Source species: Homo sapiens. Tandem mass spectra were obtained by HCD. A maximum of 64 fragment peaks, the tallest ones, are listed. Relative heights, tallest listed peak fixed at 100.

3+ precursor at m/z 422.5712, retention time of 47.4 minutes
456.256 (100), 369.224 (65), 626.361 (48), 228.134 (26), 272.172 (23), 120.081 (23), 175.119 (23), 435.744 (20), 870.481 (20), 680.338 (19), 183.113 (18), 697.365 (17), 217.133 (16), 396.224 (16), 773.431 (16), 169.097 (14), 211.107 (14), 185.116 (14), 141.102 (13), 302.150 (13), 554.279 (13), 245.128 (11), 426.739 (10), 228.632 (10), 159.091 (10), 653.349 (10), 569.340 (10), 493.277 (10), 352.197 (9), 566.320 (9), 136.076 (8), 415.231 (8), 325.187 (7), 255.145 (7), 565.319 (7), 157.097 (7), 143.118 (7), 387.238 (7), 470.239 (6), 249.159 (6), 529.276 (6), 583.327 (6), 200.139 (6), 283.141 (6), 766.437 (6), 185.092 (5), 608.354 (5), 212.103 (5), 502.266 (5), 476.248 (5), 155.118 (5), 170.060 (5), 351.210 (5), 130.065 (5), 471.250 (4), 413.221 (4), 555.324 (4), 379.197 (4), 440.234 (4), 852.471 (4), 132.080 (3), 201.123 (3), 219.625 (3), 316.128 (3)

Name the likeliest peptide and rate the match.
{"LNPAPFGLSPPR": 0.99}

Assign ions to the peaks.
456.26 y4
369.22 y3
626.36 y6
228.13 b2
272.17 y2
120.08 imm F
175.12 y1
435.74 y8^2+
870.48 y8
680.34 b7-NH3
183.11 internal LS-H2O
697.37 b7
217.13 internal PF-CO
396.22 b4
773.43 y7
169.10 internal PA
211.11 b2-NH3
185.12 y3^2+
141.10 internal PA-CO
302.15 internal PFG
245.13 internal PF
426.74 y8-H2O^2+
228.63 y4^2+
569.34 y5
493.28 b5
352.20 y3-NH3
415.23 internal PFGL
325.19 b3
255.15 y2-NH3
157.10 internal SP-CO
470.24 internal PAPFG
583.33 internal PAPFGL
200.14 a2
283.14 internal NPA
185.09 internal SP
608.35 y6-H2O
212.10 internal NP
502.27 internal PFGLS
476.25 b5-NH3
413.22 internal PAPF
379.20 b4-NH3
852.47 y8-H2O
201.12 internal LS
219.63 y4-H2O^2+

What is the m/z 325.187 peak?
mz=325.187; ion=b3; description=the first 3 residues (LNP), charge 1+

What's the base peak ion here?
m/z 456.256 is y4: the last 4 residues (SPPR), charge 1+.

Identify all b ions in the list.
b2, b3, b4, b5 and b7.